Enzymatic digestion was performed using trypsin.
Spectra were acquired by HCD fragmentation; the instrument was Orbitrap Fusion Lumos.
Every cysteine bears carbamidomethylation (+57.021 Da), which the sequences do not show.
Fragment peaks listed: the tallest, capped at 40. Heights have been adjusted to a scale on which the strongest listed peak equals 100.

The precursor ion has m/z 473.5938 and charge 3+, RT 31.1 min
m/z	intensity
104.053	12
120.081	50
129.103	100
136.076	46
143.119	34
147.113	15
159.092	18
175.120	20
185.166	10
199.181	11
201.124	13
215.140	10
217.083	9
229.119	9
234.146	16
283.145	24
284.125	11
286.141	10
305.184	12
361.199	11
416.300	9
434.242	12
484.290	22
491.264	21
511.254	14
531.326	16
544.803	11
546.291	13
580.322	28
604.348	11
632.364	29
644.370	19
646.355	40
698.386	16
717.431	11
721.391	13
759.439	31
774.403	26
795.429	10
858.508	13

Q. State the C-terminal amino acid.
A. Arginine [R].

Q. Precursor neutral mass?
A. Neutral mass = 3 × (m/z − 1.00728) = 1417.760 Da.

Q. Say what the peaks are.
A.
mz,ion
175.120,y1 +R
416.300,y3 +LK
531.326,y4 +D
646.355,y5 +D
759.439,y6 +L
858.508,y7 +V
544.803,y9(2+) +TE
580.322,y10(2+) +A
644.370,y11(2+) +K
104.053,immonium M

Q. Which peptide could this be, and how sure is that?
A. MKATEVLDDLKR
ID confidence: 99%

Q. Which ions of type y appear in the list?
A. y1, y3, y4, y5, y6, y7, y9, y10 and y11.

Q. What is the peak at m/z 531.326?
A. That's y4 at m/z 531.326, in other words the last 4 residues (DLKR), charge 1+.